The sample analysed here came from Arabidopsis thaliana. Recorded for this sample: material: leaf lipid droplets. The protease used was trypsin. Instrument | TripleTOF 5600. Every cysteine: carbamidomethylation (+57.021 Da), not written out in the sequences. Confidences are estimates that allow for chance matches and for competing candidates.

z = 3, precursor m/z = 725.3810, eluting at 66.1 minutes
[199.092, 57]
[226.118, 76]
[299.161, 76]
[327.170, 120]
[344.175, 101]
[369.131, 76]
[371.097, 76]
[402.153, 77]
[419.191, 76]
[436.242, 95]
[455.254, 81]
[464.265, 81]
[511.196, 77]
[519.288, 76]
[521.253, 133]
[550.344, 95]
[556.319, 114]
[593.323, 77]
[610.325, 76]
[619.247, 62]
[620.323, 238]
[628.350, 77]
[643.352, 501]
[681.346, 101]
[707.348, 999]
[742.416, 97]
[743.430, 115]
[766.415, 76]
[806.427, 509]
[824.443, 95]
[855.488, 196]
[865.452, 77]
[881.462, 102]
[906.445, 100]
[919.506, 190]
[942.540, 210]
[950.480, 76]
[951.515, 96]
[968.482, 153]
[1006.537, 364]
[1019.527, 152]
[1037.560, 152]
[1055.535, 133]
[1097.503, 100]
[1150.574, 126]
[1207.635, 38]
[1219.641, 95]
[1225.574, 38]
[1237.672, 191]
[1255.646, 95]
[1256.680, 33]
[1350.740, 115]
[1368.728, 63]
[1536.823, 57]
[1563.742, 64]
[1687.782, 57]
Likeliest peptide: LSSPPQLTGSSISLVSVM[+15.9949]QAR
Probability: 99%
Modifications: oxidation on M18 | Formula: C92H160N26O32S | Calculated monoisotopic mass: 2173.1413 Da | Precursor error: -9.2 ppm | Intensity explained: 56% | Bond coverage: 10 of 20 | Stretches of unproven order: L1-Q6, L7-T8, M18-R21
Peak labels: internal PQ = 226.118; y4 = 521.253; y5-CH4SO = 556.319; b6 = 610.325; y5 = 620.323; y6-CH4SO = 643.352; y6 = 707.348; y7-CH4SO = 742.416; y7 = 806.427; b8 = 824.443; b9 = 881.462; y8 = 919.506; y9-CH4SO = 942.540; b10-H2O = 950.480; y9 = 1006.537; b11 = 1055.535; b13 = 1255.646; b14-H2O = 1350.740; b14 = 1368.728; b16-H2O = 1536.823